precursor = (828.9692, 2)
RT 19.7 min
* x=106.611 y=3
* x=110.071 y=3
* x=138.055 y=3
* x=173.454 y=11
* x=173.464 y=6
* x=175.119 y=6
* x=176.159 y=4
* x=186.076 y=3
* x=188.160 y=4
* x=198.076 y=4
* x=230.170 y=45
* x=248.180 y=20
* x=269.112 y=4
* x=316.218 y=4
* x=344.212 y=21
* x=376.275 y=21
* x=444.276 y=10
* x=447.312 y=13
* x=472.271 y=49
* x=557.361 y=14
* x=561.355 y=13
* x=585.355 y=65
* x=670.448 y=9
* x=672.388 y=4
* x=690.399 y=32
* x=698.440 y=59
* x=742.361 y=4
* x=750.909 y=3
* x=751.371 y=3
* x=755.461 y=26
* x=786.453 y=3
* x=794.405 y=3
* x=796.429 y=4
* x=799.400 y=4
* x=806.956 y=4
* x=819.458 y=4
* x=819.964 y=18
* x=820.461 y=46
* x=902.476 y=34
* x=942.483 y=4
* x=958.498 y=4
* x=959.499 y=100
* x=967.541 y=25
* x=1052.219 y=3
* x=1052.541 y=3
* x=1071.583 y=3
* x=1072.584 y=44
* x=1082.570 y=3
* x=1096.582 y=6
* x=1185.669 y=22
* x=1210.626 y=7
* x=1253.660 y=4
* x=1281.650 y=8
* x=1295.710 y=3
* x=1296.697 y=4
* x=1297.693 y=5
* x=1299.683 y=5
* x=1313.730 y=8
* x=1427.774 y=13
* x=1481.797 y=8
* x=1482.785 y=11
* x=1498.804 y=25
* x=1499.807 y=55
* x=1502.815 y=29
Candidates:
1. (+229.16)-NQLLGPDENAK(+229.16)	almost certain, 99%
Elemental formula: C66[13C]8H123N17[15N]2O23 | Precursor mass error: -0.6 ppm | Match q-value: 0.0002 | Source protein: Tyrosine-protein phosphatase non-receptor type 6 (PTPN6, P29350) | Position in protein: 309-319 | Neutral mass: 1655.924 Da
Fragment assignments: 376.28 is y1; 447.31 is y2; 561.36 is y3; 690.40 is y4; 902.48 is y6; 959.50 is y7; 1072.58 is y8; 1185.67 is y9; 1313.73 is y10; 344.21 is b1; 472.27 is b2; 585.36 is b3; 698.44 is b4; 755.46 is b5; 967.54 is b7; 1096.58 is b8; 1210.63 is b9; 672.39 is y4-18; 1295.71 is y10-18; 1296.70 is y10-17; 316.22 is a1; 444.28 is a2; 557.36 is a3; 670.45 is a4; 819.96 is precursor-18^2; 820.46 is precursor-17^2; 230.17 is whole tag; 1297.69 is y10-17 M+1

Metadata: The sample derives from Homo sapiens. Recorded for this sample: material: sperm from semen; clinical group: normal. Peptides were produced with trypsin as the protease. Fragmentation: HCD; instrument: Orbitrap Fusion.